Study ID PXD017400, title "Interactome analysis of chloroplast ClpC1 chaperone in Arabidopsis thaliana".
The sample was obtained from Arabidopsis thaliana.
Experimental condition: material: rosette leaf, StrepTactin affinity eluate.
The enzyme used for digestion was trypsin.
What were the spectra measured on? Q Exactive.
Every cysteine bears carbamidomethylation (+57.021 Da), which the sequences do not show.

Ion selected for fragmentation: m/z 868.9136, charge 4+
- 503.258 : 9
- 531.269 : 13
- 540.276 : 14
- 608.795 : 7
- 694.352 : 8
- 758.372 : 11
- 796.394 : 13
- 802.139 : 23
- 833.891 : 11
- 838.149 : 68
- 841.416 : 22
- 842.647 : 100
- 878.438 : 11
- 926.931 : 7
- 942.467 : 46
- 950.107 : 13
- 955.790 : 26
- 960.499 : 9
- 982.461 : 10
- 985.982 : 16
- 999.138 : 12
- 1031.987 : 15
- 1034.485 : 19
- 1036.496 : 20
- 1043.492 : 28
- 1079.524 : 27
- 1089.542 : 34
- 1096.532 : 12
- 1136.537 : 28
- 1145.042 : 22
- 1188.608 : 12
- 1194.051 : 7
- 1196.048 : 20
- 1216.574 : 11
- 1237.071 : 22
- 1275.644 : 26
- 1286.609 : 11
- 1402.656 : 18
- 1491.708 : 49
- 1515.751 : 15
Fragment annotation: 694.35 (y(5)); 841.42 (y(6) +F); 942.47 (y(7) +T); 1079.52 (y(8) +H); 540.28 (y(8)++); 1216.57 (y(9) +H); 608.80 (y(9)++); 1402.66 (y(10) +W); 1515.75 (y(11) +I); 758.37 (y(11)++); 503.26 (b(4)); 531.27 (y(8)-H2O++); 878.44 (y(13)-NH3++)
Top candidate: YPIEHGIVNNWDDM[Oxidation]EKIWHHTFYNELR
Confidence: 90%
Mods: oxidation on M14
Precursor error: +4.5 ppm
Matched intensity: 25%
Bond coverage: 8 of 26
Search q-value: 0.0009